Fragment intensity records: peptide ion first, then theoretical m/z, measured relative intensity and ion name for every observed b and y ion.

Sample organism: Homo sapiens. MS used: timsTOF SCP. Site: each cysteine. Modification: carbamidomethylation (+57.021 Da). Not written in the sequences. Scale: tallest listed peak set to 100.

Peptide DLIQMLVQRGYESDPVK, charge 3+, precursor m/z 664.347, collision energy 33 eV
-----
343.234 <66.9> y3+
470.261 <67.7> b4+
525.764 <42.7> y9++
601.301 <68.6> b5+
761.390 <47.6> y13++
825.419 <100.0> y14++
881.961 <91.1> y15++
1050.521 <41.1> y9+
-----

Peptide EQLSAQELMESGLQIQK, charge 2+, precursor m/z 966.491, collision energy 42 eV
-----
371.193 <89.5> b3+
516.314 <63.7> y4+
657.320 <54.8> b6+
686.420 <72.6> y6+
786.363 <100.0> b7+
899.447 <65.3> b8+
1033.535 <37.9> y9+
1544.726 <33.1> b14+
-----

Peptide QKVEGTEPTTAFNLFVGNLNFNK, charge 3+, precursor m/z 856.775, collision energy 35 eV
-----
261.156 <18.7> y2+
356.229 <9.1> b3+
375.201 <22.6> y6++
386.695 <20.2> b7++
403.711 <4.0> y7++
408.224 <34.1> y3+
453.246 <20.5> y8++
485.272 <16.3> b4+
485.746 <23.8> b9++
522.267 <48.2> y4+
526.780 <22.5> y9++
536.269 <29.3> b10++
542.293 <5.9> b5+
571.788 <15.0> b11++
583.322 <10.2> y10++
635.351 <14.4> y5+
640.343 <7.5> y11++
643.341 <25.6> b6+
645.322 <29.4> b12++
702.344 <44.1> b13++
713.878 <24.9> y12++
749.394 <41.7> y6+
749.396 <18.7> y13++
758.886 <75.8> b14++
772.384 <25.0> b7+
799.920 <10.2> y14++
806.416 <100.0> y7+
832.420 <38.9> b15++
850.444 <12.2> y15++
869.436 <7.4> b8+
881.954 <45.7> b16++
898.970 <20.2> y16++
905.484 <61.5> y8+
910.465 <15.8> b17++
963.491 <12.6> y17++
967.486 <15.1> b18++
970.484 <11.0> b9+
1014.015 <17.5> y18++
1024.028 <14.1> b19++
1042.526 <9.2> y19++
1052.552 <53.9> y9+
1071.532 <8.3> b10+
1081.050 <11.2> b20++
1107.047 <12.6> y20++
1142.569 <17.5> b11+
1154.584 <11.6> b21++
1156.582 <10.0> y21++
1165.636 <12.9> y10+
1211.605 <13.2> b22++
1220.629 <1.3> y22++
1279.679 <9.1> y11+
1289.637 <6.4> b12+
1403.680 <4.1> b13+
1426.748 <6.9> y12+
-----

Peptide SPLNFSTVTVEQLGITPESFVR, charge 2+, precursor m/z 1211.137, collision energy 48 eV
-----
646.320 <100.0> b6+
734.383 <43.7> y6+
747.367 <88.2> b7+
835.431 <47.1> y7+
846.436 <92.4> b8+
947.483 <42.0> b9+
1005.536 <41.2> y9+
1046.552 <39.5> b10+
1175.594 <49.6> b11+
-----

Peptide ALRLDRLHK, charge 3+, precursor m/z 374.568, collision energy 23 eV
-----
284.172 <16.3> y2+
341.230 <48.5> b3+
363.224 <51.9> b6++
391.238 <39.6> y6++
397.256 <36.7> y3+
419.767 <46.7> b7++
454.314 <28.5> b4+
488.296 <100.0> b8++
525.830 <48.1> y8++
553.357 <26.7> y4+
569.341 <34.4> b5+
668.384 <25.6> y5+
725.442 <20.7> b6+
781.468 <18.2> y6+
838.526 <17.8> b7+
-----

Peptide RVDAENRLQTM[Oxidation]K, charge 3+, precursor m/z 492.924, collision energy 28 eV
-----
256.177 <44.4> b2+
294.148 <39.8> y2+
371.204 <47.9> b3+
395.196 <27.5> y3+
421.217 <69.4> b7++
442.241 <33.7> b4+
453.745 <57.7> y7++
477.759 <61.7> b8++
523.254 <39.8> y4+
541.789 <79.1> b9++
553.785 <35.2> y9++
571.283 <47.5> b5+
592.313 <100.0> b10++
636.339 <42.4> y5+
660.832 <54.6> y11++
665.830 <36.2> b11++
685.326 <38.3> b6+
-----

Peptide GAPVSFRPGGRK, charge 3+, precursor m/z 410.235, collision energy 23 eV
-----
409.243 <23.9> y7++
452.759 <100.0> y8++
502.293 <25.7> y9++
514.310 <40.8> y5+
550.820 <28.1> y10++
670.411 <4.8> y6+
-----

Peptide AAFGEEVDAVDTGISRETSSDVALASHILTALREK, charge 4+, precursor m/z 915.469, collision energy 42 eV
-----
290.150 <52.1> b3+
347.171 <35.2> b4+
432.257 <46.9> y3+
476.214 <100.0> b5+
540.830 <35.7> y9++
584.346 <49.8> y10++
605.257 <90.1> b6+
616.378 <15.0> y5+
704.325 <38.0> b7+
711.925 <70.9> y13++
717.425 <28.6> y6+
761.459 <49.8> y14++
819.352 <31.9> b8+
830.509 <14.1> y7+
890.389 <37.1> b9+
906.005 <31.4> y17++
943.594 <14.6> y8+
968.450 <8.5> b19++
989.457 <17.8> b10+
1080.652 <23.0> y9+
1104.484 <26.8> b11+
1167.684 <46.5> y10+
1262.554 <25.3> b13+
-----

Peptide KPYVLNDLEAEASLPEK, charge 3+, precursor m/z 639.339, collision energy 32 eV
-----
226.155 <38.3> b2+
358.211 <54.6> b6++
373.208 <89.1> y3+
387.206 <42.1> y7++
389.218 <28.0> b3+
415.724 <49.2> b7++
472.266 <50.1> b8++
486.292 <33.4> y4+
488.287 <37.0> b4+
536.787 <39.6> b9++
573.324 <40.2> y5+
601.371 <21.5> b5+
644.361 <43.7> y6+
715.414 <48.9> b6+
764.399 <18.0> y14++
772.404 <33.4> b14++
773.404 <100.0> y7+
830.441 <30.5> b7+
844.441 <30.2> y8+
943.525 <26.4> b8+
973.484 <9.3> y9+
1072.567 <28.3> b9+
1086.568 <28.0> y10+
1143.604 <23.8> b10+
-----

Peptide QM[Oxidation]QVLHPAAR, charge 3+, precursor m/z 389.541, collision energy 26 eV
-----
246.156 <10.0> y2+
317.193 <13.3> y3+
332.698 <18.5> y6++
377.189 <13.3> b6++
404.160 <13.9> b3+
414.246 <100.0> y4+
446.262 <11.8> y8++
503.228 <25.4> b4+
551.305 <12.5> y5+
664.389 <15.1> y6+
763.457 <16.1> y7+
-----